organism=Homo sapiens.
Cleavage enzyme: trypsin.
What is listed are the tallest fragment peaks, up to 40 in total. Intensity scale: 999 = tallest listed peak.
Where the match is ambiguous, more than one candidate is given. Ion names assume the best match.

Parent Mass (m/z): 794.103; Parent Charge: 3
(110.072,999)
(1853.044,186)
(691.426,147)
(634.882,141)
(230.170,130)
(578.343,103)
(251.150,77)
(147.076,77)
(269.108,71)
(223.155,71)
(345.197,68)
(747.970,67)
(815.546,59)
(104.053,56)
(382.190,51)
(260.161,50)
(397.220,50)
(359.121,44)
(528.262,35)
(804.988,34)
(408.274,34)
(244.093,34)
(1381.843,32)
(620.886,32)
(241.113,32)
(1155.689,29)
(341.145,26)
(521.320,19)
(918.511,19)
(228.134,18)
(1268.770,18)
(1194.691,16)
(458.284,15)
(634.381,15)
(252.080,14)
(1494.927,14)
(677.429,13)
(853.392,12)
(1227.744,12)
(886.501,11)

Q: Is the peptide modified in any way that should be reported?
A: Yes, it carries a TMT 6/10/11-plex tag on the N-terminus and a TMT 6/10/11-plex tag on K3.

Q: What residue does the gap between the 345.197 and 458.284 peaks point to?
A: The match is leucine or isoleucine (L/I): gap 113.087, residue mass 113.084.

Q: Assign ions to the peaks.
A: y1 +Q at 147.076, y2 +I at 260.161, y3 +H at 397.220, y4 +M at 528.262, b1 +(tmt)-D at 345.197, b2 +L at 458.284, b3 +K(tmt) at 815.546, b3++ at 408.274, b5++ +PE at 521.320, b6 +N at 1155.689, b6++ at 578.343, b7 +I at 1268.770, b7++ at 634.882, b8 +L at 1381.843, b8++ at 691.426, b9 +L at 1494.927, b9++ at 747.970, b10++ +N at 804.988, b12 +ED at 1853.044, b12-NH3++ at 918.511, internal HI-CO at 223.155, internal NI at 228.134, internal MH-CO at 241.113, internal EN at 244.093, internal HI at 251.150, internal MH at 269.108, internal PEN at 341.145, internal NED at 359.121, internal MHI at 382.190, imm M at 104.053, imm H at 110.072, whole tag at 230.170

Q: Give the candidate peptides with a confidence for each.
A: (tmt)-DLK(tmt)PENILLNEDMHIQ, probability 0.99

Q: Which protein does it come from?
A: 3-phosphoinositide-dependent protein kinase 1 (PDPK1, O15530), residues 205 to 220.

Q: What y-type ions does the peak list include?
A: y1, y2, y3 and y4.